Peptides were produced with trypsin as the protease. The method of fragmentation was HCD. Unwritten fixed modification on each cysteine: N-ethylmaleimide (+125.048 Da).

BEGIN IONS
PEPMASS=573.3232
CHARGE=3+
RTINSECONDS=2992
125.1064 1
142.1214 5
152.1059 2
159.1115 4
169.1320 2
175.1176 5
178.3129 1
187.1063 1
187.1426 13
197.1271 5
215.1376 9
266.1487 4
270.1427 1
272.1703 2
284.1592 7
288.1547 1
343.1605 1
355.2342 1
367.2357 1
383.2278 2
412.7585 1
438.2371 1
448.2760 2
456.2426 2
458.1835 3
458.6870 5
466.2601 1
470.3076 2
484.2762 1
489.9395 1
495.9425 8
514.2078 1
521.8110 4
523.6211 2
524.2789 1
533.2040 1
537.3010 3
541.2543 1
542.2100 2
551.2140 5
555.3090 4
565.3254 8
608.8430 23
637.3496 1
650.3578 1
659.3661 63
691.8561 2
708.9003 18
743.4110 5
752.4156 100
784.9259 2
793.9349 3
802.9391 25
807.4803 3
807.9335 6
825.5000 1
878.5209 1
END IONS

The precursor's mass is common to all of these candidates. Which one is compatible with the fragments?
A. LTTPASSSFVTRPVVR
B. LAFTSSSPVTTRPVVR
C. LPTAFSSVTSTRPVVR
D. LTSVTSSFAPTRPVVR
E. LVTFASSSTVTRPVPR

D
Counting the matched b and y ions gives 6 for A, 3 for B, 4 for C, 12 for D and 4 for E.

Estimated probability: 0.99
Assignments: 159.1115 int. SV-CO; 175.1176 y(1); 187.1063 int. SV; 187.1426 a(2); 197.1271 b(2)-H2O; 215.1376 b(2); 270.1427 int. APT; 284.1592 b(3)-H2O; 288.1547 int. TSV; 383.2278 b(4)-H2O; 412.7585 y(7)^2; 448.2760 y(8)^2; 470.3076 y(4); 484.2762 b(5)-H2O; 521.8110 y(9)^2; 565.3254 y(10)^2; 608.8430 y(11)^2; 650.3578 y(12)-H2O^2; 659.3661 y(12)^2; 708.9003 y(13)^2; 743.4110 y(14)-H2O^2; 752.4156 y(14)^2; 793.9349 y(15)-H2O^2; 802.9391 y(15)^2; 807.4803 y(7)-NH3; 878.5209 y(8)-NH3